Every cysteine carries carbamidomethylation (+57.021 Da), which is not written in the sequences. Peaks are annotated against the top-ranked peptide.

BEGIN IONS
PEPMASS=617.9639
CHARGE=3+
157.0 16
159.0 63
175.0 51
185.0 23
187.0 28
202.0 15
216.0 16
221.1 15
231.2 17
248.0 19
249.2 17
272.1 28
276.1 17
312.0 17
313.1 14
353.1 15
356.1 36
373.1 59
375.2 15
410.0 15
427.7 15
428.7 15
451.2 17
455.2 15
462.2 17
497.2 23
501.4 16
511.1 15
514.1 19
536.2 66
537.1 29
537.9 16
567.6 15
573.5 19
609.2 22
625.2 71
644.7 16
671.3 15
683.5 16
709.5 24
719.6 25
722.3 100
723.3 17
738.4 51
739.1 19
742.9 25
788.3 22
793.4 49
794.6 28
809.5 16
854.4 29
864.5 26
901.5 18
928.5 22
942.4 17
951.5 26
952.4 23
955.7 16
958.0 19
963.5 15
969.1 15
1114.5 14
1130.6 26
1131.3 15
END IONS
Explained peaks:
- y2 +TR, 276.1
- y3 +P, 373.1
- y3++, 187.0
- y4 +Y, 536.2
- y5 +W, 722.3
- y6 +A, 793.4
- y7 +A, 864.5
- y8 +S, 951.5
- y9 +Y, 1114.5
- b5, 497.2
- b6 +Q, 625.2
- b7 +I, 738.4
- b8 +Y, 901.5
- b8++, 451.2
- b11 +SAA, 1130.6
- b3-NH3, 272.1
- b2-H2O or y1-H2O, 157.0
- b2 or y1, 175.0
- Imm-W, 159.0
- y4 M+1, 537.1
- y5 M+1, 723.3
Peptide candidates:
1. SSNHAQIYSAAWYPTR (0.99)
Molecular formula: C83H118N24O25 | Error: -0.1 ppm | Backbone bonds with an ion: 10 of 15 | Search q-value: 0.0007 | Stretches of unproven order: S1-A5, T15-R16

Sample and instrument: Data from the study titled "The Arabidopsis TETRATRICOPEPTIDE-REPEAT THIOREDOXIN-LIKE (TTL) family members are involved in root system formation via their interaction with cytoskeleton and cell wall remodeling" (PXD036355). Sample organism: Arabidopsis thaliana. Peptides were generated by digestion with trypsin. Source instrument: Orbitrap Fusion. Fragment m/z values are accurate only to about 0.5.